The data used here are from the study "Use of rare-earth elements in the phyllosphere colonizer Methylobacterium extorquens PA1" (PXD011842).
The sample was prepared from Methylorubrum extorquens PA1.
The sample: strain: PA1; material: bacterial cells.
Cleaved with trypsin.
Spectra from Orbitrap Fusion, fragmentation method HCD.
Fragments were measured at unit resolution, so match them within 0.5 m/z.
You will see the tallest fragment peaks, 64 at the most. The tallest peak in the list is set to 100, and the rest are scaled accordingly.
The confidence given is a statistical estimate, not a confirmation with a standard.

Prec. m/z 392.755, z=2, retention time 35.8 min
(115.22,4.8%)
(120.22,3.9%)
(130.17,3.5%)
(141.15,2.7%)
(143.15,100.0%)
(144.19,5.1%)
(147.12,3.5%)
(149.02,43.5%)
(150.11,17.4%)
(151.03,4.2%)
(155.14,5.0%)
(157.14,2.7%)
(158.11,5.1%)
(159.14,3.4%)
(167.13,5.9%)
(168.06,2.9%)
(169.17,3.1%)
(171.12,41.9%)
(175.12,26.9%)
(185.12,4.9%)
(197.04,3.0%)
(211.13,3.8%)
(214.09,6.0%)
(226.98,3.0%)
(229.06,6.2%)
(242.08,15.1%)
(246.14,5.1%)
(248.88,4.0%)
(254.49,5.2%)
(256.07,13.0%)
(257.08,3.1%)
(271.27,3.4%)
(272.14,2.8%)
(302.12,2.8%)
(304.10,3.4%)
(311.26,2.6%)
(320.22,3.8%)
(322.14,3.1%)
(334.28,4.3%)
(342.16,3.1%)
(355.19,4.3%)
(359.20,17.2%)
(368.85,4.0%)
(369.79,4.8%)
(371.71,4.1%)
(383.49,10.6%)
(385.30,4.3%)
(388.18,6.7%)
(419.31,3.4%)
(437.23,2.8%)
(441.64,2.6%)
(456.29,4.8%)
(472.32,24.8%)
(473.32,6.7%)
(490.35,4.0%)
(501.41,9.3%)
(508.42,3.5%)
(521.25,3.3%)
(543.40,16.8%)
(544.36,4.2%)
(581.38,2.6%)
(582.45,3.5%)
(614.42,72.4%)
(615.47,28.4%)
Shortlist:
- AVAALIAR: 0.99
Molecular formula: C35H65N11O9; Calculated monoisotopic mass: 783.4967 Da; Order taken from the database: A1-V2
Explained peaks: 143.15 (a2), 157.14 (y1-18), 158.11 (y1-17), 171.12 (b2), 175.12 (y1), 242.08 (b3), 246.14 (y2), 342.16 (y3-17), 359.20 (y3), 472.32 (y4), 473.32 (y4 M+1), 543.40 (y5), 544.36 (y5 M+1), 614.42 (y6), 615.47 (y6 M+1)